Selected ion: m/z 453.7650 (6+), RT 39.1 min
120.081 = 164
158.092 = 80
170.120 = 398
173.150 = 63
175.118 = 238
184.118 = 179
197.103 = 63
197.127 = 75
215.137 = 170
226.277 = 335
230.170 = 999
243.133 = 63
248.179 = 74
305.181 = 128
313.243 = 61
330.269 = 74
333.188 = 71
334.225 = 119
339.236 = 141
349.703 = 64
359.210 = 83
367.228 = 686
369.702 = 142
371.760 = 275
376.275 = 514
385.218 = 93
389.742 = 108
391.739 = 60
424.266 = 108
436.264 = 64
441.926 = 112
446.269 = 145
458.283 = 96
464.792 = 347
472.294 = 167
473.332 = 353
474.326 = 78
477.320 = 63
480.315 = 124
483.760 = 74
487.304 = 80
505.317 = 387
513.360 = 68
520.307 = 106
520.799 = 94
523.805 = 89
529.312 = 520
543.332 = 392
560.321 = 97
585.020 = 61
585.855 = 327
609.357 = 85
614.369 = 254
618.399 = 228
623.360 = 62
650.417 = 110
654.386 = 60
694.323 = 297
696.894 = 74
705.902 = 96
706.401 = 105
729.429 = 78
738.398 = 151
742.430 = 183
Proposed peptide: [TMT6plex]-HLEELDK[TMT6plex]SHLEGELRPK[TMT6plex]
Reliability: 99%
Close rivals: n/a
Modified residues: a TMT 6/10/11-plex tag on the N-terminus, a TMT 6/10/11-plex tag on K7 and a TMT 6/10/11-plex tag on K17
Calculated monoisotopic mass: 2716.5480 Da
Error: -0.6 ppm
Bond coverage: 13 of 16
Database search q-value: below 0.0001
Protein: Nuclear receptor corepressor 2 (NCOR2, Q9Y618)
Precursor neutral mass: 2716.546 Da
Order not fixed by the main ion series: L5-D6, G12-E13, L14-R15
Annotated peaks: b1(2+) at 184.12 | internal LE-CO at 215.14 | intact tag at 230.17 | internal LE at 243.13 | y4(3+) at 248.18 | b3(2+) at 305.18 | a1 at 339.24 | b1 at 367.23 | b4(2+) at 369.70 | y4(2+) at 371.76 | y1 at 376.28 | b7(3+) at 441.93 | y6(2+) at 464.79 | y2 at 473.33 | b2 at 480.32 | b6(2+) at 483.76 | y7-H2O(2+) at 520.31 | y7-NH3(2+) at 520.80 | y7(2+) at 529.31 | internal DK[TMT6plex]S at 560.32 | y8(2+) at 585.86 | b3 at 609.36 | y9(2+) at 654.39 | b8-H2O(2+) at 696.89 | b8(2+) at 705.90 | b8(2+) 13C at 706.40 | b4 at 738.40

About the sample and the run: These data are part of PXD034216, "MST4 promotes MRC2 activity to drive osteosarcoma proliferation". The sample was sourced from Homo sapiens. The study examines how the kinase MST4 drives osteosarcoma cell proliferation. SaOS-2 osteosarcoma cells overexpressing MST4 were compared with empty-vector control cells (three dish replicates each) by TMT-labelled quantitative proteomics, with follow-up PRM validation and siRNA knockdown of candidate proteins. Cell pellets lysed in SDT buffer, FASP trypsin digestion, TMT 6-plex labelling, high-pH reverse-phase fractionation, nanoLC C18 separation, Orbitrap data-dependent top10 HCD acquisition in positive mode. Experimental condition: strain: SaOS-2; material: osteosarcoma cells; tmt mix: MST4 overexpression and empty vector control, three replicates each. Enzyme used for proteolysis: trypsin. Tandem mass spectra were obtained on Orbitrap Fusion by means of HCD fragmentation.